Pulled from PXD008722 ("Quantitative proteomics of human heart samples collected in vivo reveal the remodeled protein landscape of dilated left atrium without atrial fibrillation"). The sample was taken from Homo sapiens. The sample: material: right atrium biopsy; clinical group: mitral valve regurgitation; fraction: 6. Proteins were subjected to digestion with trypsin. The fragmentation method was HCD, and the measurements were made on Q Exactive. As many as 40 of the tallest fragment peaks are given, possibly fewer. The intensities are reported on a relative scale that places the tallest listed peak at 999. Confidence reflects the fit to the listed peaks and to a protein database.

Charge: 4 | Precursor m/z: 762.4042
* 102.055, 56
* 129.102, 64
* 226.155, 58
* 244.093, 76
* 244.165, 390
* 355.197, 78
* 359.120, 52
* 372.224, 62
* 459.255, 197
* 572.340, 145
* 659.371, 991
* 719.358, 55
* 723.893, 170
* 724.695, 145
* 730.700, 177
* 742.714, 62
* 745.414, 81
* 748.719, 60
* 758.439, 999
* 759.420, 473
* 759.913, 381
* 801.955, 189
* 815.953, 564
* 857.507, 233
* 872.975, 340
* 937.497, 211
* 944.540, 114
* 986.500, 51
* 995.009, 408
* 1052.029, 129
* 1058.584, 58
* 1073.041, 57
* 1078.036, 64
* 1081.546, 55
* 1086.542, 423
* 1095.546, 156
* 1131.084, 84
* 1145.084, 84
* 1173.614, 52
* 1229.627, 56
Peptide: [Gln->pyro-Glu]-QKNRPNRLIVDEAINEDNSVVSLSQPK [99%]
Theoretical neutral mass: 3045.5843 Da | Error: +1.1 ppm | Explained intensity: 79% | Backbone bonds with an ion: 13 of 26 | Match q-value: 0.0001 | Source protein: Transitional endoplasmic reticulum ATPase (VCP, P55072) | Organism: Homo sapiens | Stretches of unproven order: Q1-E12, A13-I14, P26-K27
Peaks accounted for: {"immonium E": 102.055, "y1-H2O": 129.102, "y2-H2O": 226.155, "NE internal": 244.093, "y2": 244.165, "y3-NH3": 355.197, "NED internal": 359.120, "y3": 372.224, "y4": 459.255, "y5": 572.340, "y6": 659.371, "b12++": 723.893, "b19+++": 730.700, "y7": 758.439, "b14++": 815.953, "y8": 857.507, "b15++": 872.975, "b16++": 937.497, "y9": 944.540, "b17-NH3++": 986.500, "b17++": 995.009, "b18++": 1052.029, "y10": 1058.584, "b19-H2O++": 1086.542, "b19++": 1095.546, "b20++": 1145.084, "y11": 1173.614, "b22-NH3++": 1229.627}